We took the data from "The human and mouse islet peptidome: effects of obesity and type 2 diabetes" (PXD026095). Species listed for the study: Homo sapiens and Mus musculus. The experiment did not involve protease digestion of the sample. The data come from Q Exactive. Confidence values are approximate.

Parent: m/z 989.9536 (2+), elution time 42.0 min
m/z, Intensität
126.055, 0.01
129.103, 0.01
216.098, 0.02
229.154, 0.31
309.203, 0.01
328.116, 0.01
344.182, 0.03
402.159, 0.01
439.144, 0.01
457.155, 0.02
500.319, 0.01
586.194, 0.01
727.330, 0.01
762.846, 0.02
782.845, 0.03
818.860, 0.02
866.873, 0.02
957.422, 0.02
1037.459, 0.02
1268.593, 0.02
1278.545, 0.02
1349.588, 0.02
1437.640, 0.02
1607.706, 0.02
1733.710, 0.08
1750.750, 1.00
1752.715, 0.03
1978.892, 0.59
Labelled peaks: b16 = 1750.75; parent = 1978.89; y2 = 229.15; b16-17 = 1733.71; b14^2+ = 782.85; y3 = 344.18; b4 = 457.16; b11 = 1278.55; b12 = 1349.59; b8 = 957.42; b16-18^2+ = 866.87; SQ internal = 216.10; b3 = 328.12; b4-18 = 439.14; b5 = 586.19; SQAD internal = 402.16
Proposed sequence: (pyro)-QDTEEKSRSFSASQADPL
Chance of being right: 99%
Modifications: cyclisation to pyroglutamate on the N-terminus
Chemical formula: C82H127N23O34
Backbone bonds with an ion: 9 of 17
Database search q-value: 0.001
Protein: Pro-glucagon (GCG, P01275)
Location: 24-41
Taxon: Homo sapiens
Measured neutral mass: 1977.893 Da
Stretches of unproven order: Q1-T3, K6-R8, S9-S11, S13-Q14, P17-L18